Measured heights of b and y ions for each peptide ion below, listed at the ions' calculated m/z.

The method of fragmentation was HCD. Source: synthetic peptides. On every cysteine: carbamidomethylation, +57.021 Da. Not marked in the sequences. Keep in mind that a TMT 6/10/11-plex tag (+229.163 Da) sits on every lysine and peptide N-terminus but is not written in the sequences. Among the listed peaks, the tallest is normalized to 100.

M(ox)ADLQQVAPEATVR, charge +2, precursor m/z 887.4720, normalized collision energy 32
175.119 80 y1
377.206 40 b1
446.272 100 y4
563.270 60 b3
672.367 80 y6
743.405 80 y7
804.412 20 b5
842.473 40 y8
932.471 20 b6
970.532 40 y9
1031.539 20 b7
1098.590 40 y10
1102.576 20 b8
1211.674 100 y11
1326.701 20 y12
1397.738 40 y13

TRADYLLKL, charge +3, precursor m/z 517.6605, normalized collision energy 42
132.102 2 y1
244.163 10 b2++
279.682 2 b3++
331.218 2 b1
337.195 100 b4++
418.727 10 b5++
475.269 10 b6++
487.319 1 b2
489.360 33 y2
531.811 5 b7++
602.444 22 y3
673.383 9 b4
715.528 7 y4
836.446 5 b5
878.591 10 y5
949.530 5 b6
1062.615 5 b7
1064.655 1 y7

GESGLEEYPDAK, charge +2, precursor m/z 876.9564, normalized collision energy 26
287.192 3 b1
376.276 12 y1
416.234 15 b2
447.313 100 y2
503.266 7 b3
560.288 5 b4
562.340 2 y3
659.393 39 y4
673.372 11 b5
802.414 17 b6
822.456 19 y5
931.457 27 b7
951.498 11 y6
1080.541 8 y7
1094.520 28 b8
1193.625 1 y8
1250.647 4 y9
1306.600 50 b10
1337.679 7 y10
1377.637 4 b11
1466.721 1 y11